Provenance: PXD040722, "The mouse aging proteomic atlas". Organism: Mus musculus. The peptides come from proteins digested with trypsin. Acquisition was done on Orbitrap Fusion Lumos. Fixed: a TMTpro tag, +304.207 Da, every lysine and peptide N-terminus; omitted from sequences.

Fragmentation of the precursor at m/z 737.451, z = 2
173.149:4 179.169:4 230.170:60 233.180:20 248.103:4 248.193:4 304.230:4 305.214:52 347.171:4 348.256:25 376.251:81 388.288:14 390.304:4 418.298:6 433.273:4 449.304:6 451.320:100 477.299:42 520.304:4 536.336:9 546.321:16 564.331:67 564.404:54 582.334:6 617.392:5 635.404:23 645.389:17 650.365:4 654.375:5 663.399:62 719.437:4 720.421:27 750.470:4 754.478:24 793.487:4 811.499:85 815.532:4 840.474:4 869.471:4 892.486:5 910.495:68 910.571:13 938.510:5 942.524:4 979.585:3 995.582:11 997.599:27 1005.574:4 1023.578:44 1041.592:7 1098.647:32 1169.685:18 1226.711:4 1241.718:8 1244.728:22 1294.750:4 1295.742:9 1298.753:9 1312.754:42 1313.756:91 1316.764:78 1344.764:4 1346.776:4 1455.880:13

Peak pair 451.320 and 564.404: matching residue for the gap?
The observed gap, 113.084, agrees with the residue mass of leucine or isoleucine (L/I), 113.084.

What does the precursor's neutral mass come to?
Evaluating 2 × (m/z − 1.00728) gives 1472.887 Da.

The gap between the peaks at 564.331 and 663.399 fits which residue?
The observed gap, 99.068, agrees with the residue mass of valine (V), 99.068.

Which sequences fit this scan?
ATSVGW[Trp->Kynurenin]LK
How sure: 0.90
Close rivals: none

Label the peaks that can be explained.
451.32 = y1, 811.50 = y4, 376.25 = b1, 910.50 = b6, 564.33 = b3, 663.40 = b4, 564.40 = y2, 305.21 = intact tag, 1023.58 = b7, 477.30 = b2, 1098.65 = y7, 720.42 = b5, 997.60 = y6, 348.26 = a1, 754.48 = y3, 635.40 = a4, 645.39 = b4-H2O, 546.32 = b3-H2O, 910.57 = y5, 995.58 = a7, 536.34 = a3, 449.30 = a2, 892.49 = b6-H2O, 1005.57 = b7-H2O, 347.17 = VGW[Trp->Kynurenin] internal, 248.10 = GW[Trp->Kynurenin] internal, 793.49 = y4-H2O, 979.59 = y6-H2O

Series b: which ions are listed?
b1, b2, b3, b4, b5, b6 and b7.

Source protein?
Choline dehydrogenase, mitochondrial (Chdh, Q8BJ64), residues 431 to 438.

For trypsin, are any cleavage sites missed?
No missed cleavages.